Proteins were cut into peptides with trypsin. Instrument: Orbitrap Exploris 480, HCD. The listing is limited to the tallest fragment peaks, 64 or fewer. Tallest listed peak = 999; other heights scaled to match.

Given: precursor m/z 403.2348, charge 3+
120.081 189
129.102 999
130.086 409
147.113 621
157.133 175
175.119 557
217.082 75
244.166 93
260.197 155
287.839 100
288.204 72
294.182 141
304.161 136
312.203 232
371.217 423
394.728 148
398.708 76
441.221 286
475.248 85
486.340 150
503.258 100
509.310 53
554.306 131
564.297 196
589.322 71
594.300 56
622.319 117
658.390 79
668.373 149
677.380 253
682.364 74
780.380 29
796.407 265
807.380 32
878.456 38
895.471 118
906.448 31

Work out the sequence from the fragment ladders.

At charge 3+, a precursor m/z of 403.2348 gives a neutral mass of 1206.683 Da.

Start at 19.018 (water plus a proton) and follow the y series from the C-terminus:
y1 175.119: +156.101 = R
y2 304.161: +129.042 = E
y3 441.221: +137.060 = H
y4 554.306: +113.085 = L/I
y5 682.364: +128.058 = Q
y6 796.407: +114.043 = N
y7 895.471: +99.064 = V
Mass difference, last y ion to MH+: 312.22 = maybe R + R

Result: {312.22}VNQLHER, incomplete where a mass is shown. Each L may be isoleucine.

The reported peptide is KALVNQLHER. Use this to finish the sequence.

312.22 Da is KAL, whose residues add up to 312.216.
The peptide's calculated mass is 1206.683 Da.

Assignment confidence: high, 99%
Fragment ions:
175.12  y1
441.22  y3
796.41  y6
304.16  y2
554.31  y4
895.47  y7
398.71  y6^2+
682.36  y5
509.31  b5-NH3
878.46  y7-NH3